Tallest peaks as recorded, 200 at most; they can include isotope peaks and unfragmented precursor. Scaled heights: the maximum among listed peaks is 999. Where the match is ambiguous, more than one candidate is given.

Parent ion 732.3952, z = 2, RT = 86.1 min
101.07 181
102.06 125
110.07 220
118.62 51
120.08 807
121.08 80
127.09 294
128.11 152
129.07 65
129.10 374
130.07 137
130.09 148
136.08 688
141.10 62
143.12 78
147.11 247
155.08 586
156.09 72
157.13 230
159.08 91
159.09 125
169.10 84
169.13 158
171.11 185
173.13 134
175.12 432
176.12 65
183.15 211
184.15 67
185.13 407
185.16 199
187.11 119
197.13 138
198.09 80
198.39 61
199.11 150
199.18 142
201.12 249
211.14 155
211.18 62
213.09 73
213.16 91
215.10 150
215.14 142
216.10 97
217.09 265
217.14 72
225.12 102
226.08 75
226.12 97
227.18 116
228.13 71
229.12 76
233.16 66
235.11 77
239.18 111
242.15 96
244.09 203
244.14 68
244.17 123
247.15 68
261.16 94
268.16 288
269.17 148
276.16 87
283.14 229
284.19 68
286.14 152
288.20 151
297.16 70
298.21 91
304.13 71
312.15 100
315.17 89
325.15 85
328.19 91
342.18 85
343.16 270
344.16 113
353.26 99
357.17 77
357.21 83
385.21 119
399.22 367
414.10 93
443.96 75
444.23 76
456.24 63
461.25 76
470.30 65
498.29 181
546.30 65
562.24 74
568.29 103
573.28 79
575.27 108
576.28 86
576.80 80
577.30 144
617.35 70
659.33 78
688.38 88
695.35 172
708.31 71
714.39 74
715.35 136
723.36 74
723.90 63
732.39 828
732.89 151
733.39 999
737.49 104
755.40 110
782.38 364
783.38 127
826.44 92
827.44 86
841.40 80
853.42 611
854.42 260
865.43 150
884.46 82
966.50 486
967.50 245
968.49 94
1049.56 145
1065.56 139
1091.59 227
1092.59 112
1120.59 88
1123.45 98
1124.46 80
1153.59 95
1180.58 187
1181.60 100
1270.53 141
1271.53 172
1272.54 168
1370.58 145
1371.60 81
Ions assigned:
y(1) +R 175.12
y(2) +T 276.16
y(4) +GQ 461.25
y(6) +SF 695.35
y(7) +S 782.38
y(8) +A 853.42
y(9) +I 966.50
y(10) +V 1065.56
y(11) +D 1180.58
b(2) +LA 185.13
b(3) +V 284.19
b(4) +D 399.22
b(5) +V 498.29
y(4)-NH3 444.23
a(2) 157.13
a(5) 470.30
precursor^2+ 732.39
int(AVD) 286.14
int(DVI) 328.19
immonium Q 101.07
immonium F 120.08
immonium F isotope 121.08
y(1) isotope 176.12
precursor^2+ isotope 732.89
y(7) isotope 783.38
y(9) isotope 967.50
y(11) isotope 1181.60
Candidates:
- LAVDVIASSFGQTR: 99%
Chemical formula: C64H106N18O21 | Calculated monoisotopic mass: 1462.7780 Da | Error: -1.5 ppm | Explained intensity: 30% | Bond coverage: 10 of 13 | Neutral mass: 1462.776 Da | Order taken from the database: L1-A2, S9-F10, G11-Q12

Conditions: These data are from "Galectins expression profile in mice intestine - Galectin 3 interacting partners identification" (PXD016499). Taxon: Mus musculus. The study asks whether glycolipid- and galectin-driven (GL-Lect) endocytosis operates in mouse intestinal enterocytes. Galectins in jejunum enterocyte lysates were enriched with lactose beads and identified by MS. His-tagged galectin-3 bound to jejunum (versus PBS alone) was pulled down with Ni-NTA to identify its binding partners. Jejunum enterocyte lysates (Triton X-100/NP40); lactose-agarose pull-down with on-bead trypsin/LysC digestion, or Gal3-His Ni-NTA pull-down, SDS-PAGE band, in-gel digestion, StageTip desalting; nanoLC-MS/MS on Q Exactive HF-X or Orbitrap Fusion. Conditions of this sample: strain: C57BL/6; material: jejunum enterocytes. The digest was prepared with trypsin. Ion dissociation was performed by HCD.